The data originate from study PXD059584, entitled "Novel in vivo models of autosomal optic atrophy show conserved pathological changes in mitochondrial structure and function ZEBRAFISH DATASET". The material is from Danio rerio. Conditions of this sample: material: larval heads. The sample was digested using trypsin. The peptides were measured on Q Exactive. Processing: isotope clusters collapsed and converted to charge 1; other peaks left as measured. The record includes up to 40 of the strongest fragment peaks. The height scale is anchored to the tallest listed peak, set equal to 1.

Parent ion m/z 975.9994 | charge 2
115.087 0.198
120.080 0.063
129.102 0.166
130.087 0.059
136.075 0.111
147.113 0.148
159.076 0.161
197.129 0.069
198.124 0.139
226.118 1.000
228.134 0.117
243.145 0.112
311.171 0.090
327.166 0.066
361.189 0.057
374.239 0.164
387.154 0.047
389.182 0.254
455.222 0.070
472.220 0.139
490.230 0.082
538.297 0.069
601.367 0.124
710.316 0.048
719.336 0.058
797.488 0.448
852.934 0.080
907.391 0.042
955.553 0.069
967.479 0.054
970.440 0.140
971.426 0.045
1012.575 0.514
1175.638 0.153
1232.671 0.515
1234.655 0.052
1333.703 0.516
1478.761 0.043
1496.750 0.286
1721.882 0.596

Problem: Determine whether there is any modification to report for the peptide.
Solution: No, nothing to report.

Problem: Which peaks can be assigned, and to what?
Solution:
147.113 → y1
374.239 → y3
601.367 → y5
797.488 → y7
955.553 → y9
1012.575 → y10
1175.638 → y11
1232.671 → y12
1333.703 → y13
1721.882 → y16
159.076 → b2
327.166 → b4
455.222 → b5
719.336 → b7
129.102 → y1-18
130.087 → y1-17
1478.761 → y14-18
852.934 → y16-17^2+
967.479 → prec-17^2+
197.129 → internal-PV
198.124 → internal-PQ-28
226.118 → internal-PQ
228.134 → internal-NL
311.171 → internal-PVN
389.182 → internal-PQY
490.230 → internal-PQYT
538.297 → internal-PVNLN
710.316 → internal-PQYTGY
136.075 → imm(Y)

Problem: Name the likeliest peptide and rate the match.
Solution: TGAPQYTGYGGTPVNLNIK (near certain)

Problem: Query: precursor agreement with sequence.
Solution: m/z calculated: 975.9996. Resulting error: -0.2 ppm.